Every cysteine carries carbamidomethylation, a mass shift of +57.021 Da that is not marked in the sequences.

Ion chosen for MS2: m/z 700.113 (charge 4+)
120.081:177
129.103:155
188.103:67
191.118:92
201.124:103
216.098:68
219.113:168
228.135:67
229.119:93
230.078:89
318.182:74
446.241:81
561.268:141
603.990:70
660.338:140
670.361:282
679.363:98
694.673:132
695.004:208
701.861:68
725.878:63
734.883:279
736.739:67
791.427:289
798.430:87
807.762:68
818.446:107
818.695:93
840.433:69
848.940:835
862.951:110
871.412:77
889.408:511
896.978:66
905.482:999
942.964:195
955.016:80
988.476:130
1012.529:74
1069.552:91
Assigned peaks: [(120.081, "immonium F"), (129.103, "y1-H2O"), (191.118, "a2"), (201.124, "internal LD-CO"), (219.113, "b2"), (228.135, "internal VQ"), (229.119, "internal LD"), (230.078, "internal ND"), (318.182, "b3"), (446.241, "b4"), (561.268, "b5"), (603.990, "y14+++"), (660.338, "b6"), (670.361, "y10++"), (725.878, "y11-H2O++"), (734.883, "y11++"), (791.427, "y12++"), (840.433, "y13-NH3++"), (848.940, "y13++"), (889.408, "b8"), (905.482, "y14++"), (955.016, "y15++"), (988.476, "b9"), (1012.529, "y16++"), (1069.552, "y17++")]
Plausible peptides: {"FAVQDVNDVLDLEWDQHLEQKKK": "99%"}
Mods: none
Formula: C125H193N33O40
Cleavages seen: 12 of 22
Species: Homo sapiens
Order not shown by the fragments: F1-A2, W14-K23

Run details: The sample analysed here came from Homo sapiens. Digestion protease: trypsin. Method used for fragmentation: HCD.